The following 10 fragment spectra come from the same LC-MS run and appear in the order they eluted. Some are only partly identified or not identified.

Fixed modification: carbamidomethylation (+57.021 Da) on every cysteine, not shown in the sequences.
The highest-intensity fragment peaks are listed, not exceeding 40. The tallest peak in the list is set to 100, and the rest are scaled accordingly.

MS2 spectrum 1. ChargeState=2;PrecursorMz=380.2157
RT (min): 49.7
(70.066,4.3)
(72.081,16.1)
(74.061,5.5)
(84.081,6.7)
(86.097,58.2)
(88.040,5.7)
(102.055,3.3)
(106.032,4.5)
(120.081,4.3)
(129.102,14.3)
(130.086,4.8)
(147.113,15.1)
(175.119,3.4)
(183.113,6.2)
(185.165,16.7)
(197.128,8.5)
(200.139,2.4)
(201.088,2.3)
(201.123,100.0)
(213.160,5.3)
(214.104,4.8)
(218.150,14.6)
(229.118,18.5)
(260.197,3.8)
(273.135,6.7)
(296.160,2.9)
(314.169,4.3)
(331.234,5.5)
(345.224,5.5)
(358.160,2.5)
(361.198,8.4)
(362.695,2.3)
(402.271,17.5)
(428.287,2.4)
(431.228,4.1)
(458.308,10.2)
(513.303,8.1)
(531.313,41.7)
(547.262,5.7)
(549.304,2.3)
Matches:
#1 DLEALAK	fairly high
Ion assignments:
mz,ion
84.081,K-NH3 immonium
86.097,L/I immonium
88.040,a1
102.055,E immonium
129.102,y1-H2O
130.086,y1-NH3
147.113,y1
200.139,y2-H2O
201.088,int(EA)
201.123,a2
218.150,y2
229.118,b2
296.160,int(LEA-H2O)
314.169,int(LEA)
331.234,y3
358.160,b3
402.271,y4
513.303,y5-H2O
531.313,y5

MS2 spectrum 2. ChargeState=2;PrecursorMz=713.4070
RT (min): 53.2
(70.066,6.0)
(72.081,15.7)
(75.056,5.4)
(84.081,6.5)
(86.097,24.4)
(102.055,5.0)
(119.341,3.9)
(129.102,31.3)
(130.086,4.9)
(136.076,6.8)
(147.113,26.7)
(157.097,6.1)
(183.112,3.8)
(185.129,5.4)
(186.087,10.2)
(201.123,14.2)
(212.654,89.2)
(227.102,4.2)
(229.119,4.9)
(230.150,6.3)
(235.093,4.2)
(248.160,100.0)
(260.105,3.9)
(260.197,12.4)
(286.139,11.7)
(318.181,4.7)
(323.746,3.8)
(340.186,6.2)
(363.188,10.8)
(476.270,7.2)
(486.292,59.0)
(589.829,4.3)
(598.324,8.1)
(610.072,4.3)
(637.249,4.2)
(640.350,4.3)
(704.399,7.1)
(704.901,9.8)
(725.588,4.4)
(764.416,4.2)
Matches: not identified

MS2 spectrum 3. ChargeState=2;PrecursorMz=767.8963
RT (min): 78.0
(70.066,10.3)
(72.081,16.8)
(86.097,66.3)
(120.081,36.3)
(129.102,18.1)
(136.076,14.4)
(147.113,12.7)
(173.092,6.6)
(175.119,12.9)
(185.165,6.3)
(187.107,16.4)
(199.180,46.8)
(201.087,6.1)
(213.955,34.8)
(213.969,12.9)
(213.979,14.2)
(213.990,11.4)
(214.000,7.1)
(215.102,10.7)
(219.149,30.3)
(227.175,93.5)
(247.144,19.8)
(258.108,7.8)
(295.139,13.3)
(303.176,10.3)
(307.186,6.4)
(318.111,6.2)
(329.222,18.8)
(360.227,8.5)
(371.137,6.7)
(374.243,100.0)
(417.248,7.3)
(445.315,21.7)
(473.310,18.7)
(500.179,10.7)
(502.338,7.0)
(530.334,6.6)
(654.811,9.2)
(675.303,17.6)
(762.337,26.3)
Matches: no confident match

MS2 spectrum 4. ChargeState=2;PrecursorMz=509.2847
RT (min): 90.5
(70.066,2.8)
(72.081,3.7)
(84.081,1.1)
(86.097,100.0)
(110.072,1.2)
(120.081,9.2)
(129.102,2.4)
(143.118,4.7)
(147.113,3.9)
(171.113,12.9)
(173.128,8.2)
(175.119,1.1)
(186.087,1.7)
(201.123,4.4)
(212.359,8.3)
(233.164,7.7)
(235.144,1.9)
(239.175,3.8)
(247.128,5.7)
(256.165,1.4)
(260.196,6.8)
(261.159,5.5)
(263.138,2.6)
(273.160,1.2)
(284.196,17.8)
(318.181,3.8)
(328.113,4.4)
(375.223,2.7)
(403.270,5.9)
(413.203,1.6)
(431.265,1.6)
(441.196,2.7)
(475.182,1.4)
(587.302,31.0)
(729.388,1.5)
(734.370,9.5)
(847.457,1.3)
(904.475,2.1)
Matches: none found

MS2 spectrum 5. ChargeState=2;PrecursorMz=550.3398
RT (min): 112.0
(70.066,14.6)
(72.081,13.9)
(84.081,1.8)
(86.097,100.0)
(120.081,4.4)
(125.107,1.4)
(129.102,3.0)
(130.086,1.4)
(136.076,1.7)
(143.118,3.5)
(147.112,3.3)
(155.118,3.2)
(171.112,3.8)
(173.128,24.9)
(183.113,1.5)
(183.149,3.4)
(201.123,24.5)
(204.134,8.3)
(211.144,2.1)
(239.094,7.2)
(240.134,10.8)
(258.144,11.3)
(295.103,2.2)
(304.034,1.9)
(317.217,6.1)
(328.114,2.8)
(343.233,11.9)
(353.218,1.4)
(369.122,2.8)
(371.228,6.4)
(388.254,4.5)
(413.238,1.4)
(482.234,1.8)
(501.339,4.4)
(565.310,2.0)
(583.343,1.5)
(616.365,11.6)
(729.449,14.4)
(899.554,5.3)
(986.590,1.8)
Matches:
#1 VASLGLPTLTK	low
#2 VASLLGPTLTK	very low
These differ by one swap of neighbours.
Ion assignments (best match):
mz,ion
70.066,P immonium
72.081,V immonium
84.081,K-NH3 immonium
86.097,L/I immonium
129.102,y1-H2O
130.086,y1-NH3
143.118,a2
147.112,y1
171.112,b2
173.128,int(SL-CO)
183.113,int(SL-H2O)
183.149,int(LP-CO)
201.123,int(SL)
211.144,int(LP)
240.134,b3-H2O
258.144,b3
343.233,y3-H2O
353.218,b4-H2O
371.228,b4
413.238,int(PTLT)
729.449,y7

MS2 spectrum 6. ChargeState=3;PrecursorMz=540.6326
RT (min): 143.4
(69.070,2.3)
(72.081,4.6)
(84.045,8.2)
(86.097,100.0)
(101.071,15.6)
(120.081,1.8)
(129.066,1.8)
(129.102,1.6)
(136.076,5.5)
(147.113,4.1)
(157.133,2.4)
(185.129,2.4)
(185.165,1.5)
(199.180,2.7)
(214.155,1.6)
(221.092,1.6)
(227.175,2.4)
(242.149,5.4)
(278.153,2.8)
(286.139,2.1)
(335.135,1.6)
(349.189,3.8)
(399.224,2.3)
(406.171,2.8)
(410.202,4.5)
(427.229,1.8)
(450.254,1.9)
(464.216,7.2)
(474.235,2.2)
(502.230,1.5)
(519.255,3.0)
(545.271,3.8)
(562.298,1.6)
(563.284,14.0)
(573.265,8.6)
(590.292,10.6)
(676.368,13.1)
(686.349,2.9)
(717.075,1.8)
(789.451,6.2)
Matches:
#1 YGNALAIQLIVDAMK	high
Ion assignments:
mz,ion
72.081,V immonium
84.045,Q-NH3 immonium
86.097,L/I immonium
101.071,Q immonium
129.102,y1-H2O
136.076,Y immonium
147.113,y1
157.133,int(AL-CO)
185.129,int(AL)
199.180,int(LI-CO)
214.155,int(IQ-CO)
221.092,b2
227.175,int(LI)
242.149,int(IQ)
278.153,y2
286.139,int(VDA)
335.135,b3
349.189,y3
399.224,int(IVDA)
406.171,b4
450.254,y8-H2O++
464.216,y4
502.230,b5-NH3
519.255,b5
545.271,y5-H2O
562.298,a6
563.284,y5
573.265,b6-NH3
590.292,b6
676.368,y6
686.349,b7-NH3
789.451,y7

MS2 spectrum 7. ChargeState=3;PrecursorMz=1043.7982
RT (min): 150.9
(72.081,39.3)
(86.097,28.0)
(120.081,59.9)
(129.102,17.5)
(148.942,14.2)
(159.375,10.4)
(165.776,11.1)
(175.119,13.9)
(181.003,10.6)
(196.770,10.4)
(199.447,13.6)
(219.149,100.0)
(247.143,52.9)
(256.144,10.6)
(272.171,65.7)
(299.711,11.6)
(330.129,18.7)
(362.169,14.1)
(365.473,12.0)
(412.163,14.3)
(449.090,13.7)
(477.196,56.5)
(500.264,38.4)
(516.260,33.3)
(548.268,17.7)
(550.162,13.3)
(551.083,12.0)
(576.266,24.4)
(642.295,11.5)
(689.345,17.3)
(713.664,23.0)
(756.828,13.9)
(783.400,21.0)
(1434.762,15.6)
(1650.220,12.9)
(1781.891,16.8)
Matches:
#1 FVDDVLMNGEGM(ox)KDIVECDYPWPMPR	low
#2 FVDDVLM(ox)NGEGMKDIVECDYPWPMPR	low
The doubt is over which residue is modified.
Ion assignments (best match):
mz,ion
72.081,V immonium
86.097,L/I immonium
120.081,F immonium
175.119,y1
219.149,a2
247.143,b2
272.171,y2
330.129,int(VDD)
362.169,b3
477.196,b4
500.264,y4
548.268,a5
576.266,b5
689.345,b6
783.400,y6

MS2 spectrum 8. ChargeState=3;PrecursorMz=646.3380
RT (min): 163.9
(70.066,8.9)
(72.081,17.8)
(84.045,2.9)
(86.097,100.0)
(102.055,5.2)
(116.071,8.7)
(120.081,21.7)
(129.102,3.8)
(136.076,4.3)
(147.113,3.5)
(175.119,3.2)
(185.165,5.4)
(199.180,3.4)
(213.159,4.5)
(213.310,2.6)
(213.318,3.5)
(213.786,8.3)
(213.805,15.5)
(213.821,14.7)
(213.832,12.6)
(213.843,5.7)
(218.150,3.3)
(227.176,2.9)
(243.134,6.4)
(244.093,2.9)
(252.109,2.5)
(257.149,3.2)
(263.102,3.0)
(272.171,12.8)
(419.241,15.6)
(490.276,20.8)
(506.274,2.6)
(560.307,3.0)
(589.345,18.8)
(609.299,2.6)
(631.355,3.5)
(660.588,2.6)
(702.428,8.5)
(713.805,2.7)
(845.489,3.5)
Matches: unassigned

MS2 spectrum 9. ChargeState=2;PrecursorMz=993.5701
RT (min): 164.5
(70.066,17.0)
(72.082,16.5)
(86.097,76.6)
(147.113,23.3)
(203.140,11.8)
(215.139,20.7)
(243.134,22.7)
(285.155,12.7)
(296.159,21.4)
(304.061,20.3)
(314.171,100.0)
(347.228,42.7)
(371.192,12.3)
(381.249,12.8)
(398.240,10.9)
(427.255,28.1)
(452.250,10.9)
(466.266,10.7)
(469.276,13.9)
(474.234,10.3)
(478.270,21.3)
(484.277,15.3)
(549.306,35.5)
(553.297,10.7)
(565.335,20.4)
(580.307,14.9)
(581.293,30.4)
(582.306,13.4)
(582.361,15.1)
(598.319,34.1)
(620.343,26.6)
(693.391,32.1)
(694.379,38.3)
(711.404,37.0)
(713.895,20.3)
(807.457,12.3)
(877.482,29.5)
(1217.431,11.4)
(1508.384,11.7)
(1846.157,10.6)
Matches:
#1 EIALGNLLALTGTVAAMTVK	high
Ion assignments:
mz,ion
72.082,V immonium
86.097,L/I immonium
147.113,y1
215.139,a2
243.134,b2
285.155,int(LGN)
296.159,b3-H2O
314.171,b3
347.228,y3
398.240,int(LGNL)
427.255,b4
466.266,b5-H2O
478.270,y4
484.277,b5
549.306,y5
580.307,b6-H2O
581.293,b6-NH3
598.319,b6
620.343,y6
693.391,b7-H2O
694.379,b7-NH3
711.404,b7
807.457,b8-NH3
877.482,y9

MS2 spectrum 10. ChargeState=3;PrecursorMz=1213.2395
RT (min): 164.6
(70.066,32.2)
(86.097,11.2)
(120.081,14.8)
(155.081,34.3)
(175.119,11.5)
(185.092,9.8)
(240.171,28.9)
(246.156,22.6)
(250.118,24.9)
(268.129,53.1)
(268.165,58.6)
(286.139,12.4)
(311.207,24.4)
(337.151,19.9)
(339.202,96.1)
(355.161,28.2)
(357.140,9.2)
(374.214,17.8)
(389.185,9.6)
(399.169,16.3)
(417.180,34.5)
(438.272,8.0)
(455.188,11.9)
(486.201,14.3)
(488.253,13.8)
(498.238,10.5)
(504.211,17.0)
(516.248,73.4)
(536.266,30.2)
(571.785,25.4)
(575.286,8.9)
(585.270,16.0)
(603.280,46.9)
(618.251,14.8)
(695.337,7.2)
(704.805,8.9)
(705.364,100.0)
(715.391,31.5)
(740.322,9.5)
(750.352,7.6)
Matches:
#1 NPENYFSDIEQAAFSPSTMVPGIAPSGDPMLQAR	fairly high
Ion assignments:
mz,ion
70.066,P immonium
86.097,L/I immonium
120.081,F immonium
175.119,y1
246.156,y2
268.129,int(PST-H2O)
268.165,int(PGI)
286.139,int(PST)
339.202,int(PGIA)
357.140,int(PSGD)
374.214,y3
417.180,int(PSTM)
455.188,b4
504.211,int(PENY)
516.248,int(PSTMV)
536.266,y10++
571.785,y11++
618.251,b5
705.364,y14++
715.391,y6

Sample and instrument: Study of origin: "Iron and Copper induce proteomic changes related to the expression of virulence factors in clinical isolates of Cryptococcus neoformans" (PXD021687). Taxon: Cryptococcus neoformans VNI. The study asks how combined iron and copper exposure changes the cytoplasmic proteome of two clinical isolates of Cryptococcus neoformans var. grubii VNI with high and low pathogenicity. Each isolate was grown in minimal medium with or without 50 µM iron plus 500 µM copper, in four biological replicates, and the conditions were compared by label-free quantitative proteomics. Experimental condition: strain: clinical isolate 2807 (VNI); material: cytoplasmic protein extract of yeast cells; medium: minimal medium. The digestion used trypsin. Acquired on Q Exactive HF.